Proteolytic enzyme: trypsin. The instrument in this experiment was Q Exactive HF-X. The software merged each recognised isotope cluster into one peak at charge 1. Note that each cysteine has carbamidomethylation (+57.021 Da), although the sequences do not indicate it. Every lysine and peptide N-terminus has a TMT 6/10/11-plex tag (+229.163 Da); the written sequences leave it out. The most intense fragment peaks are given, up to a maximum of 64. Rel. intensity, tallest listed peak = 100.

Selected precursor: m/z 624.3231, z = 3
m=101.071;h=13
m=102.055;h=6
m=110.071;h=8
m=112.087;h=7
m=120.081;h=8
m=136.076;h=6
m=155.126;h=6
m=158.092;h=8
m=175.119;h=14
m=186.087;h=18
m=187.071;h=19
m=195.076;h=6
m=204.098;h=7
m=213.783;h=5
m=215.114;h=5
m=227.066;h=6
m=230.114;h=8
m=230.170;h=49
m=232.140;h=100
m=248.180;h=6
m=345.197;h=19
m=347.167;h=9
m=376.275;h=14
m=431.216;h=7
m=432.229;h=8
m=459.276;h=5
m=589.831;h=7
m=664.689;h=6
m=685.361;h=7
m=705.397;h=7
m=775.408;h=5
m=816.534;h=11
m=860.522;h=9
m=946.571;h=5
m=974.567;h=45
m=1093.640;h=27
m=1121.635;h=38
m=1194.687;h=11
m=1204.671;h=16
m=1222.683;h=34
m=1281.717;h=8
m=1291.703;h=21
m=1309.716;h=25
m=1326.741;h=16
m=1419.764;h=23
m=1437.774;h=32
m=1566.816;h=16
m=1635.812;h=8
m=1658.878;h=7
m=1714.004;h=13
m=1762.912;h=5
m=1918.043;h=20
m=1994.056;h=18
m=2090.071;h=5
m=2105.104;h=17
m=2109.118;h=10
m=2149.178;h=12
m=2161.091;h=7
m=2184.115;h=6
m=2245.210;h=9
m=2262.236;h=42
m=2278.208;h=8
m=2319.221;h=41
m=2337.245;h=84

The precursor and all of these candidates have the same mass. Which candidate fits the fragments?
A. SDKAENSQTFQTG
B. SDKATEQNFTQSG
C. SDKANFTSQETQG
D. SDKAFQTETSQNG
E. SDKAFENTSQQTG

Option C, SDKANFTSQETQG. Matched b and y ions: 4 for A, 2 for B, 9 for C, 2 for D and 3 for E.

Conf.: 98%
Interpreted peaks: 204.10 -> y2, 432.23 -> b2, 860.52 -> b4, 974.57 -> b5, 1121.64 -> b6, 1222.68 -> b7, 1309.72 -> b8, 1437.77 -> b9, 1566.82 -> b10, 186.09 -> y2-H2O, 187.07 -> y2-NH3, 1204.67 -> b7-H2O, 1291.70 -> b8-H2O, 1419.76 -> b9-H2O, 946.57 -> a5, 1093.64 -> a6, 1194.69 -> a7, 1281.72 -> a8, 101.07 -> imm Q, 102.06 -> imm E, 120.08 -> imm F, 230.17 -> whole tag